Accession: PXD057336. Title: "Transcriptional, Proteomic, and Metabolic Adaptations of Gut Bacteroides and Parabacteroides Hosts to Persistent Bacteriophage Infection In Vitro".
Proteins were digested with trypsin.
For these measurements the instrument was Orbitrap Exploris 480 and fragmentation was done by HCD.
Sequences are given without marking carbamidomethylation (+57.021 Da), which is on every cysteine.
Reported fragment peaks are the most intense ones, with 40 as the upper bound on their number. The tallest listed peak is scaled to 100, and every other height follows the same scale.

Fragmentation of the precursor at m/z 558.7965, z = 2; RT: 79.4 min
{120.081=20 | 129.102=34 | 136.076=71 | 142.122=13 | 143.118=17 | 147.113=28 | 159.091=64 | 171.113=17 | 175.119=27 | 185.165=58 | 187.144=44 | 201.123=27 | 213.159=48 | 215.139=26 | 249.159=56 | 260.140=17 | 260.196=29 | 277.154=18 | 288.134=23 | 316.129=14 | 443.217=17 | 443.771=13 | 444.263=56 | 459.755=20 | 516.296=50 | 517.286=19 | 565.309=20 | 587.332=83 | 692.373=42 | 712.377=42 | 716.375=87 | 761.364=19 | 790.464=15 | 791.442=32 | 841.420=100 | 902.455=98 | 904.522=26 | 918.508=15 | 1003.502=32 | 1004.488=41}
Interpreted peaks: 175.119 -> y1, 516.296 -> y4, 587.332 -> y5, 716.375 -> y6, 902.455 -> y7, 1003.502 -> y8, 215.139 -> b2, 443.217 -> y7-NH3++, 187.144 -> a2, 159.091 -> imm W
Candidates:
1. ITWEAPLMR [very high]
Calculated mass: 1115.5798 Da
Precursor error: -1.2 ppm
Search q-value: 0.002